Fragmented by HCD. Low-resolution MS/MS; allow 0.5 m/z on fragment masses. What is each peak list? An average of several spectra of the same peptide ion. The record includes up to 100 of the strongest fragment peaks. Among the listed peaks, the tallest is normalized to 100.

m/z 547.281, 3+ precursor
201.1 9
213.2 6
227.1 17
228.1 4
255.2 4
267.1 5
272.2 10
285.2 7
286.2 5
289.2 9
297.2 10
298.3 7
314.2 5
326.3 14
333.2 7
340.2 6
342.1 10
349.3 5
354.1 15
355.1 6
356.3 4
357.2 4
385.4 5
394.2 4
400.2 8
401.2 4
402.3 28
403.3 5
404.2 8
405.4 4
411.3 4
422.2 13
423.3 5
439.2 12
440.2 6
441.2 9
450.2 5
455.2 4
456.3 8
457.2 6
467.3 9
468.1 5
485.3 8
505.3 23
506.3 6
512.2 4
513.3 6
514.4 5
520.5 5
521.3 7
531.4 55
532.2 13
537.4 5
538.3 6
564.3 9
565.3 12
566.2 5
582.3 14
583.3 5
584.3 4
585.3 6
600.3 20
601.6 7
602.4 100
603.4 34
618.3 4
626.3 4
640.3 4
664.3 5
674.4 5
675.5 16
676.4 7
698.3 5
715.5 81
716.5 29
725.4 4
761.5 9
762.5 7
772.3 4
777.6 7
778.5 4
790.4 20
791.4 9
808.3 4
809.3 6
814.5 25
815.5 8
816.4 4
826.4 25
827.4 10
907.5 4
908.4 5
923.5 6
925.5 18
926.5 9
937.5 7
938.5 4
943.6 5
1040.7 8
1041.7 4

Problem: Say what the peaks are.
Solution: y2 +NR (289.2), y3 +I (402.3), y4 +E (531.4), y5 +A (602.4), y6 +L (715.5), y7 +V (814.5), y8 +E (943.6), y9 +P (1040.7), b2 +EA (201.1), b5 +NGL (485.3), b6 +D (600.3), b8 +PE (826.4), b9 +V (925.5), y2-NH3 (272.2), y4-H2O (513.3), y5-NH3 (585.3), b3-H2O (297.2), b4-H2O (354.1), b5-H2O (467.3), b6-H2O (582.3), b9-H2O (907.5), y3 iso1 (403.3), y4 iso1 (532.2), y5 iso1 (603.4), y6 iso1 (716.5), y7 iso1 (815.5), b8 iso1 (827.4), b9 iso1 (926.5), y9 iso1 (1041.7)

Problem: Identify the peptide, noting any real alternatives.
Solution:
- EANGLDPEVLAEINR | confident

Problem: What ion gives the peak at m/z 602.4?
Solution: The peak at m/z 602.4 comes from y5, that is, the last 5 residues (AEINR), charge 1+.